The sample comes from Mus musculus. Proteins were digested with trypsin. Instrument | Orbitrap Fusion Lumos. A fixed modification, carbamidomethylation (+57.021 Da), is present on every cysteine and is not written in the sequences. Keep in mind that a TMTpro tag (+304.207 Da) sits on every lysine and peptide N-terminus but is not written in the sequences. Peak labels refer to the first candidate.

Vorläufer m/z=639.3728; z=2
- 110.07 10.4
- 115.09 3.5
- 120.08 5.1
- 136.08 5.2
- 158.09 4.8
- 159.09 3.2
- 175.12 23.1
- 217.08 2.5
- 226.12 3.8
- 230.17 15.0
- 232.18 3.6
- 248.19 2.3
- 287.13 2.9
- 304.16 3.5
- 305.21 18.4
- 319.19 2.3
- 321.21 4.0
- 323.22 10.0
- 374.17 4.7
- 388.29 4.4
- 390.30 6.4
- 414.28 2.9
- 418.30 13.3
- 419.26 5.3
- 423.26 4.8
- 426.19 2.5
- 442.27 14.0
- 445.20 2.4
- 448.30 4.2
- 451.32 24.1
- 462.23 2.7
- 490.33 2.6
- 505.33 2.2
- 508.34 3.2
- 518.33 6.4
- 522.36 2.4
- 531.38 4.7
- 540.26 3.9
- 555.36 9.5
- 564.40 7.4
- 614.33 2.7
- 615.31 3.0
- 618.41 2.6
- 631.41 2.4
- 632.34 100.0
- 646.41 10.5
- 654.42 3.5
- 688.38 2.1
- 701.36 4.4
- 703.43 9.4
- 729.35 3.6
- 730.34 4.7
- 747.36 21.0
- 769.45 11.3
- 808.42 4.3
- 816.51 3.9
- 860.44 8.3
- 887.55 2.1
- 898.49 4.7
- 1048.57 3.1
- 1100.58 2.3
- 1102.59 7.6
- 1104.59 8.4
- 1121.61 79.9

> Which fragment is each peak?
175.12 is y1+ +R, 304.16 is y2+ +E, 462.23 is y4+ +AS, 632.34 is y6+ +GL, 747.36 is y7+ +N(+0.98), 860.44 is y8+ +L, 418.30 is b1+ +I, 531.38 is b2+ +L, 646.41 is b3+ +N(+0.98), 703.43 is b4+ +G, 816.51 is b5+ +L, 887.55 is b6+ +A, 158.09 is y1-NH3+, 287.13 is y2-NH3+, 374.17 is y3-NH3+, 445.20 is y4-NH3+, 614.33 is y6-H2O+, 615.31 is y6-NH3+, 729.35 is y7-H2O+, 730.34 is y7-NH3+, 390.30 is a1+, 618.41 is a3+, 217.08 is internal-SE, 305.21 is cleaved tag

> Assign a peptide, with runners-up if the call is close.
1) ILN(+0.98)GLASER (0.99)

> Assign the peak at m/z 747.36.
m/z 747.36: y7+, the last 7 residues (NGLASER), charge 1+.

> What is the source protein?
Mechanosensitive cation channel TMEM63A (Tmem63a, Q91YT8), residues 755 to 763.

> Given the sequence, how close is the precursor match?
The mass error is -0.1 ppm, as the calculated m/z is 639.3729.

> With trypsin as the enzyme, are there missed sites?
None present.